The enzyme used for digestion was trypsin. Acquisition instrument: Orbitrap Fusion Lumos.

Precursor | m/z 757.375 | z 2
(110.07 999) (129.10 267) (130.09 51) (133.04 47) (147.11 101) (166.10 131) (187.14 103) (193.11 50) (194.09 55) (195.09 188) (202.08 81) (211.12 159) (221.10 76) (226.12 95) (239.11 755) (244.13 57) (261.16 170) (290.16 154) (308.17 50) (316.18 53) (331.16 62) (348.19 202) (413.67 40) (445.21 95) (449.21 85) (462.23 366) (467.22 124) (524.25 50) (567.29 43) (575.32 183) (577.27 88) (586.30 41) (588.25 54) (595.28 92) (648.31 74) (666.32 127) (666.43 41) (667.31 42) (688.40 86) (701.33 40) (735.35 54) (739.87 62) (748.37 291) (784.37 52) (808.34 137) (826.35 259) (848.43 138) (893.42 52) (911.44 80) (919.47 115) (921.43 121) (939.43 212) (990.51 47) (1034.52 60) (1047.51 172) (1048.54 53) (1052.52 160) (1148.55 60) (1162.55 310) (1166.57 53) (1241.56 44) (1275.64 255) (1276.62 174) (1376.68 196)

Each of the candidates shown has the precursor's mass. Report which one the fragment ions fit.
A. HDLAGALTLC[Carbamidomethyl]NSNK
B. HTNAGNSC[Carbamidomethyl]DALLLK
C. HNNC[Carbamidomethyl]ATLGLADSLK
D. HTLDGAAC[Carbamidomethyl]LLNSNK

D
Per candidate, the matched b and y ions number 8 for A, 4 for B, 2 for C and 23 for D.

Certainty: very high, 99%
Marked peaks:
| m/z | ion |
|---|---|
| 110.07 | immonium H |
| 129.10 | y1-18 |
| 130.09 | y1-17 |
| 133.04 | immonium C(cam) |
| 147.11 | y1 |
| 202.08 | NS internal |
| 211.12 | a2 |
| 221.10 | b2-18 |
| 239.11 | b2 |
| 244.13 | y2-17 |
| 261.16 | y2 |
| 331.16 | y3-17 |
| 348.19 | y3 |
| 413.67 | b8(2+) |
| 445.21 | y4-17 |
| 449.21 | b4-18 |
| 462.23 | y4 |
| 467.22 | b4 |
| 524.25 | b5 |
| 567.29 | a6 |
| 575.32 | y5 |
| 577.27 | b6-18 |
| 595.28 | b6 |
| 648.31 | b7-18 |
| 666.32 | b7 |
| 688.40 | y6 |
| 748.37 | p-18(2+) |
| 808.34 | b8-18 |
| 826.35 | b8 |
| 848.43 | y7 |
| 911.44 | a9 |
| 919.47 | y8 |
| 921.43 | b9-18 |
| 939.43 | b9 |
| 990.51 | y9 |
| 1034.52 | b10-18 |
| 1047.51 | y10 |
| 1052.52 | b10 |
| 1148.55 | b11-18 |
| 1162.55 | y11 |
| 1166.57 | b11 |
| 1275.64 | y12 |
| 1376.68 | y13 |